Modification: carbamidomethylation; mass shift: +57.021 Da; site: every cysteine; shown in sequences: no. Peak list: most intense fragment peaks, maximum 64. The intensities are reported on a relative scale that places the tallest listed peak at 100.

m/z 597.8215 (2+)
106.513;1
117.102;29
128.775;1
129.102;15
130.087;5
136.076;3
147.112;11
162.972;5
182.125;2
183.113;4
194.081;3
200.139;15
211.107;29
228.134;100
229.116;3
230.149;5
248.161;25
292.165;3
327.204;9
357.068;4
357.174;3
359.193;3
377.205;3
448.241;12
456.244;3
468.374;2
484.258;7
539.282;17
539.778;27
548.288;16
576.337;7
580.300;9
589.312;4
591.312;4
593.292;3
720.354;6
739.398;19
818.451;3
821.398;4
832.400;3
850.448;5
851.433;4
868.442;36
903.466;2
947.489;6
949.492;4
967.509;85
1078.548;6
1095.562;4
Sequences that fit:
1. VQVEYKAETK - very high, 99%
Chemical formula: C53H87N13O18 | Monoisotopic mass: 1193.6292 Da | Cleavages seen: 9 of 9 | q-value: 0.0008 | Observed mass: 1193.628 Da | Residues the ladder does not order: none
Fragment ions:
106.513;1 [unknown]
117.102;29 [unknown]
128.775;1 [unknown]
129.102;15 [y1-H2O]
130.087;5 [y1-NH3]
136.076;3 [Imm-Y]
147.112;11 [y1]
162.972;5 [unknown]
182.125;2 [unknown]
183.113;4 [unknown]
194.081;3 [unknown]
200.139;15 [a2]
211.107;29 [b2-NH3]
228.134;100 [b2]
229.116;3 [internal-VE]
230.149;5 [y2-H2O]
248.161;25 [y2]
292.165;3 [internal-YK]
327.204;9 [b3]
357.068;4 [unknown]
357.174;3 [unknown]
359.193;3 [y3-H2O]
377.205;3 [y3]
448.241;12 [y4]
456.244;3 [b4]
468.374;2 [unknown]
484.258;7 [y8(2+)]
539.282;17 [y9-H2O(2+)]
539.778;27 [y9-NH3(2+)]
548.288;16 [y9(2+)]
576.337;7 [y5]
580.300;9 [unknown]
589.312;4 [prec-NH3(2+)]
591.312;4 [unknown]
593.292;3 [unknown]
720.354;6 [unknown]
739.398;19 [y6]
818.451;3 [unknown]
821.398;4 [unknown]
832.400;3 [unknown]
850.448;5 [unknown]
851.433;4 [unknown]
868.442;36 [y7]
903.466;2 [unknown]
947.489;6 [b8]
949.492;4 [y8-H2O]
967.509;85 [y8]
1078.548;6 [y9-NH3]
1095.562;4 [y9]

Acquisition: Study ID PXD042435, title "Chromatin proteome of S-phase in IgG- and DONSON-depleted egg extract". Sample organism: Xenopus laevis. Digestion enzyme: trypsin. Instrument | Orbitrap Fusion Lumos.